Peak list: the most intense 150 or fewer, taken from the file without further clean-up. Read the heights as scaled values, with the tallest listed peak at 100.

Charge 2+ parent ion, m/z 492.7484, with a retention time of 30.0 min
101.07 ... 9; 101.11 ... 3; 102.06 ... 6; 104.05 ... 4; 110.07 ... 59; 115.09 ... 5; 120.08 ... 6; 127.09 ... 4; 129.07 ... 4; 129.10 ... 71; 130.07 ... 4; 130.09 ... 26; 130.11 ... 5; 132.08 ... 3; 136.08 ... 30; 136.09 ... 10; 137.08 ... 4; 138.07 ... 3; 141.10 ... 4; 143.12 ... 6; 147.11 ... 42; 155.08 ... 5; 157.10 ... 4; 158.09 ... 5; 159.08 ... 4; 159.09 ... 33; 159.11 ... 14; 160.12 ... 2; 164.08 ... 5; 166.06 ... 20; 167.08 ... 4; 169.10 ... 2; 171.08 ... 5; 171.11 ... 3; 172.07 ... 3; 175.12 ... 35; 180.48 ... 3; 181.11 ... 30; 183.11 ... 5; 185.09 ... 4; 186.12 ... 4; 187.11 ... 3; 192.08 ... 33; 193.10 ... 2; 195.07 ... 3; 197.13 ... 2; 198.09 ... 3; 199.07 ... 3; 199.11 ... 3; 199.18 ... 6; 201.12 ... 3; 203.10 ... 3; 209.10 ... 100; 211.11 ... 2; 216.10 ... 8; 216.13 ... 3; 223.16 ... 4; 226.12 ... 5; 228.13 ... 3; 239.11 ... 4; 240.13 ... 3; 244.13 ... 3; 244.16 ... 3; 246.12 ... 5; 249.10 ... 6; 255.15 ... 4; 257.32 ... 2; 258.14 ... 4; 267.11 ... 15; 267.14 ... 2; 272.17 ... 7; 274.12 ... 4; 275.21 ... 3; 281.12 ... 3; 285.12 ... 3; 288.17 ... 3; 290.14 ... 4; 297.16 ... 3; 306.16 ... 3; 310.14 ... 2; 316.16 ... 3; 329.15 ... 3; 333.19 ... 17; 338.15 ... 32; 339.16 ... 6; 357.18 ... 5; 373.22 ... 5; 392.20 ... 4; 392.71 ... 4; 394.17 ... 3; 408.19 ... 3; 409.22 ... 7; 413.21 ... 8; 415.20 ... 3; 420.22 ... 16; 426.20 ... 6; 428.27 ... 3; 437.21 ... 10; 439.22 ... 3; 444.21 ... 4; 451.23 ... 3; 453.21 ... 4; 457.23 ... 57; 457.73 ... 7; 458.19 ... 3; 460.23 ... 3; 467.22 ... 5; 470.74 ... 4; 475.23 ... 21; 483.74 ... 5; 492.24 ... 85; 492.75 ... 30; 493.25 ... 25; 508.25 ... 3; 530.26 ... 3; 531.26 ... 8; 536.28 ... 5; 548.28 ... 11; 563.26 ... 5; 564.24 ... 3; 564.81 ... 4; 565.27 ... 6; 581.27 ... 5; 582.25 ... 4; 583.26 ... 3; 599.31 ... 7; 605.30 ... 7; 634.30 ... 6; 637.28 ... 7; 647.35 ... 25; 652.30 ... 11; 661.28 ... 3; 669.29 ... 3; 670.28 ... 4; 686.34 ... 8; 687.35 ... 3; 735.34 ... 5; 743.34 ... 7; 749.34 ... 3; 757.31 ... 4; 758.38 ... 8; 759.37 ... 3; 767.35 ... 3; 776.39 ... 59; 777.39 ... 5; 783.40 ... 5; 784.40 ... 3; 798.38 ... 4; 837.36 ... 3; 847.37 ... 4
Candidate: AHEVQSWK
Match probability: 99%
Chemical formula: C44H65N13O13
Error: -0.2 ppm
Bonds covered: 7 of 7
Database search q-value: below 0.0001
Protein: Anoctamin-9 (Ano9, P86044)
Taxon: Mus musculus
Precursor neutral mass: 983.482 Da
Assigned peaks: 101.07: imm(Q), 101.11: imm(K), 102.06: imm(E), 110.07: imm(H), 129.10: y1-H2O, 130.09: y1-NH3, 130.11: y1-H2O isotope, 147.11: y1, 159.09: imm(W), 181.11: a2, 198.09: int QS-H2O, 209.10: b2, 216.10: int QS, 228.13: int VQ, 239.11: int HE-CO, 246.12: int SW-CO, 249.10: int HE-H2O, 267.11: int HE, 274.12: int SW, 316.16: y2-NH3, 333.19: y2, 338.15: b3, 339.16: int EVQ-H2O, 357.18: int EVQ, 409.22: a4, 420.22: y3, 437.21: b4, 444.21: int EVQS, 457.23: y7(2+), 457.73: y7(2+) isotope, 483.74: p-H2O(2+), 492.75: p(2+), 493.25: p(2+) isotope, 531.26: y4-NH3, 548.28: y4, 565.27: b5, 634.30: b6-H2O, 647.35: y5, 652.30: b6, 758.38: y6-H2O, 759.37: y6-NH3, 776.39: y6, 777.39: y6 isotope

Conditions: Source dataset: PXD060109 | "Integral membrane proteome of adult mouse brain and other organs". Sample species: Mus musculus. Sample conditions: genotype: wild type; material: intestine; extract: integral membrane fraction (carbonate-extracted); time: adult. Proteolysis was carried out with trypsin.